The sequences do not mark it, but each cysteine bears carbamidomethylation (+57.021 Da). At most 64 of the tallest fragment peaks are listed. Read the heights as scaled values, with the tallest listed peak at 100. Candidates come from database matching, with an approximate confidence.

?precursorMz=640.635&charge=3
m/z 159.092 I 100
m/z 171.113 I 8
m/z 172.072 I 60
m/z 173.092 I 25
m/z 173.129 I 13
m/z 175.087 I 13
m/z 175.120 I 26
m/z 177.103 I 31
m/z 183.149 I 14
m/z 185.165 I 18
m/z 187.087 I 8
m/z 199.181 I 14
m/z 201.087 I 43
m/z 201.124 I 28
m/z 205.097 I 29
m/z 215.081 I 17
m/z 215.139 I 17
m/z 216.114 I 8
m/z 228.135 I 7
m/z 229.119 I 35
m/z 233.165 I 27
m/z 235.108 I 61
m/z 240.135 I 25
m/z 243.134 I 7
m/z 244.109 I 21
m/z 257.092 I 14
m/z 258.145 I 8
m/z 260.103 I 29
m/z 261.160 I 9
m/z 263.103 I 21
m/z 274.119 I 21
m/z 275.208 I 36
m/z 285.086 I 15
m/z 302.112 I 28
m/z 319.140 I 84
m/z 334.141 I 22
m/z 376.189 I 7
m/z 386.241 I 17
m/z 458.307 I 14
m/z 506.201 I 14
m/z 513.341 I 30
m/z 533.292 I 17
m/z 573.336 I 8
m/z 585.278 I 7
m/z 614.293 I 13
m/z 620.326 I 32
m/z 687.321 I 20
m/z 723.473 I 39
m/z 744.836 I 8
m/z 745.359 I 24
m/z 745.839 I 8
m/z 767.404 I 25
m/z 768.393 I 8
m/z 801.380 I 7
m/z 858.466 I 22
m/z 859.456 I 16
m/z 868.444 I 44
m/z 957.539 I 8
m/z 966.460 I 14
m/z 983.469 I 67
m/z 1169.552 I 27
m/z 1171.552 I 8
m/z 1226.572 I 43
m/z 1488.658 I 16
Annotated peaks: 275.208 [y2 +KK], 533.292 [y4 +EE], 620.326 [y5 +S], 868.444 [y7 +TF], 983.469 [y8 +D], 1169.552 [y9 +W], 585.278 [y9(2+)], 1226.572 [y10 +G], 687.321 [y11(2+) +F], 1488.658 [y12 +D], 744.836 [y12(2+)], 801.380 [y13(2+) +I], 172.072 [b2 +NG], 319.140 [b3 +F], 386.241 [y3-H2O], 258.145 [y4-H2O(2+)], 302.112 [b3-NH3], 177.103 [internal GF-CO], 201.124 [internal ID-CO], 205.097 [internal GF], 216.114 [internal GW-CO], 229.119 [internal ID], 233.165 [internal FI-CO], 235.108 [internal FS], 244.109 [internal GW], 261.160 [internal FI], 263.103 [internal DF], 376.189 [internal FID], 506.201 [internal DFGW], 159.092 [immonium W]
Plausible peptides: {"NGFIDFGWDTFSEEKK": "very strong"}
Modifications: none
Formula: C89H122N20O28
Residues the ladder does not order: N1-G2, T10-F11

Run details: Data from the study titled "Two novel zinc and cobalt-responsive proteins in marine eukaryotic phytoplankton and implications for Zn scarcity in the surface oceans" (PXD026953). Recorded for this sample: organism: Thalassiosira pseudonana; strain: CCMP1335; material: whole cells; treatment: cobalt added (no zinc); time: log phase; medium: EDTA-buffered trace metal seawater medium. The enzyme used for digestion was trypsin. The instrument was Q Exactive.